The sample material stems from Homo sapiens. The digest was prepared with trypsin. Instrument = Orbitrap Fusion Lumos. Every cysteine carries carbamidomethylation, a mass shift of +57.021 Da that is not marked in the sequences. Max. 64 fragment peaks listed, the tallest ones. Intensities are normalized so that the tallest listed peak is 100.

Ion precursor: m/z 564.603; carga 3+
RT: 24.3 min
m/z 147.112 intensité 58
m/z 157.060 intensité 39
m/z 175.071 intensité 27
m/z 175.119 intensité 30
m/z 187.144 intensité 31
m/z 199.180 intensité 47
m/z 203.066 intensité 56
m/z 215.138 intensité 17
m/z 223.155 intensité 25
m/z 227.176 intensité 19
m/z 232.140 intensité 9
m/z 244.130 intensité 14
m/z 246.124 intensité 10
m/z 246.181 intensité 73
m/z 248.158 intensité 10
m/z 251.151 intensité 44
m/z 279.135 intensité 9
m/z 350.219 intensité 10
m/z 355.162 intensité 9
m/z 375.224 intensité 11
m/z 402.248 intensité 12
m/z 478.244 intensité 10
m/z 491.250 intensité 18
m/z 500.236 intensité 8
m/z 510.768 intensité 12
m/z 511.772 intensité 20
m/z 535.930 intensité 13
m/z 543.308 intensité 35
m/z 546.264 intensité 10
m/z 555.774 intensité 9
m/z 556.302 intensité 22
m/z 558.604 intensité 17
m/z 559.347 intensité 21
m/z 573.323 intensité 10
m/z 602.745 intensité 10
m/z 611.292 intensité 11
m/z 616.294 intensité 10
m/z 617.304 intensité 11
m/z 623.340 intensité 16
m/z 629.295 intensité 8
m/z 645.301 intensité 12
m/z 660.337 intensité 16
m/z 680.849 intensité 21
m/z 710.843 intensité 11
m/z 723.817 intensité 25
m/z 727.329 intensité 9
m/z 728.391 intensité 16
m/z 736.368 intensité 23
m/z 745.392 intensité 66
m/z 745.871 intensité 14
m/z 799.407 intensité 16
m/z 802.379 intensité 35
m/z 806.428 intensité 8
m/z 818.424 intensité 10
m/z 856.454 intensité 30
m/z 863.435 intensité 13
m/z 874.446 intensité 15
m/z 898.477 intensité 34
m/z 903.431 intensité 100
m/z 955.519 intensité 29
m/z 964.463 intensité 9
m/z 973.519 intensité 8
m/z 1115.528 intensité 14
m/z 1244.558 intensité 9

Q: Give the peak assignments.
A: 246.181 is y2 | 147.112 is y1 | 203.066 is b2 | 856.454 is y8-H2O | 175.071 is a2 | 723.817 is b13++ | 736.368 is y13-H2O++ | 680.849 is y12++ | 559.347 is y5 | 558.604 is precursor-H2O+++ | 728.391 is y7-NH3 | 623.340 is y11++ | 874.446 is y8 | 375.224 is y3 | 602.745 is b11++

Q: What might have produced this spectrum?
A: SDEDKDKEGEALEVK
Match probability: 99%

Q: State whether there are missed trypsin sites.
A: The missed-cleavage count is 2, with no cut after K5 and K7.

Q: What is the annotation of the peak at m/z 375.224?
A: Ion y3 is the peak at m/z 375.224: the last 3 residues (EVK), charge 1+.

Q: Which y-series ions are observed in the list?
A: y1, y2, y3, y5, y8, y11 and y12.

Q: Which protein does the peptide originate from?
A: Mitochondrial import receptor subunit TOM70 (TOMM70, O94826), residues 279 to 293.